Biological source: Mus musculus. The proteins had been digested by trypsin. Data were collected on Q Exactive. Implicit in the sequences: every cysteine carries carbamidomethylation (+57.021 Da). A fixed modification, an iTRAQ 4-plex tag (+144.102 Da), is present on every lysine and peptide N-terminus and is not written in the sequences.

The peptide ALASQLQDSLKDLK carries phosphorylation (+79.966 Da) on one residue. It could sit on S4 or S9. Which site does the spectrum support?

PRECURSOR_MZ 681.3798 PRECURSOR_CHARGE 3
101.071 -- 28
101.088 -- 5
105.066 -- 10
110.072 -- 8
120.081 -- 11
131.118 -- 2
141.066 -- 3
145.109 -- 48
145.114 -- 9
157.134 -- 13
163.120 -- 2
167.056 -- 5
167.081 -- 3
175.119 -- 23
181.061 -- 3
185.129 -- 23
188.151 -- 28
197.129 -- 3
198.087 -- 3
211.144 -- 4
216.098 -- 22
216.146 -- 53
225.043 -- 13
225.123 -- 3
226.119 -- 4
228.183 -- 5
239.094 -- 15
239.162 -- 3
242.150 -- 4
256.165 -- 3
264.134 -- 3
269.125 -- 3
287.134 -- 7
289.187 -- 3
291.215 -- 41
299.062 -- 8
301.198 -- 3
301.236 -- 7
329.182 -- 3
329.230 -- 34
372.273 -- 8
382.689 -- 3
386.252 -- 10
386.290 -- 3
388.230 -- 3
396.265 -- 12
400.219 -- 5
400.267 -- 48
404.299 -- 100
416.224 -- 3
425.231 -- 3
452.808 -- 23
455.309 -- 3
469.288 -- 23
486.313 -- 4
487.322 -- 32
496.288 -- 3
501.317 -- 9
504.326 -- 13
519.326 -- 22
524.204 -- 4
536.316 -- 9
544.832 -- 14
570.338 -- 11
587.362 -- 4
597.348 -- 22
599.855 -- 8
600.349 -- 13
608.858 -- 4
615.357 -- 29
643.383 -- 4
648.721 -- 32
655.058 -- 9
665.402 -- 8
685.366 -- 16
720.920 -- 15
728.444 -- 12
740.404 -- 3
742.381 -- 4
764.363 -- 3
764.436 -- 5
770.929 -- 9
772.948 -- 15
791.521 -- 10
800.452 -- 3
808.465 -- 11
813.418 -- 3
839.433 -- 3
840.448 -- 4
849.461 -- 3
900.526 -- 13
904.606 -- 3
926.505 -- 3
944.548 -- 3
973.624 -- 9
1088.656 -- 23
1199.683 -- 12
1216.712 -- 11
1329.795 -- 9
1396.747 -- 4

b5 at 615.357 and b6 at 728.444 can be matched with the modification on S9, but not with it on S4. S9 carries the modification: ALASQLQDS[Phospho]LKDLK.

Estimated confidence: 0.99
Interpreted peaks: 404.299 = y2, 216.146 = b1, 145.109 = whole tag, 400.267 = b3, 291.215 = y1, 329.230 = b2, 487.322 = y6-H3PO4²⁺, 648.721 = precursor-H3PO4³⁺, 615.357 = b5, 101.071 = immonium Q, 188.151 = a1, 452.808 = y5²⁺, 185.129 = int LA, 1088.656 = y7-H3PO4, 469.288 = b4-H2O, 216.098 = int SQ, 519.326 = y3, 597.348 = b5-H2O, 772.948 = y11-H3PO4²⁺, 544.832 = y7-H3PO4²⁺, 157.134 = int LA-CO, 396.265 = y4²⁺, 728.444 = b6, 808.465 = y12-H3PO4²⁺, 1216.712 = y8-H3PO4, 791.521 = y4, 770.929 = b12-H3PO4²⁺, 501.317 = y3-H2O, 1329.795 = y9-H3PO4, 973.624 = y6-H3PO4, 665.402 = y9-H3PO4²⁺, 372.273 = a3, 287.134 = int ASQ, 301.236 = a2, 400.219 = int LASQ, 587.362 = a5, 608.858 = y8-H3PO4²⁺, 242.150 = int QL, 813.418 = y11-NH3²⁺, 198.087 = int SQ-H2O, 269.125 = int ASQ-H2O, 329.182 = int SQL, 904.606 = y5, 386.290 = y2-H2O, 388.230 = int KD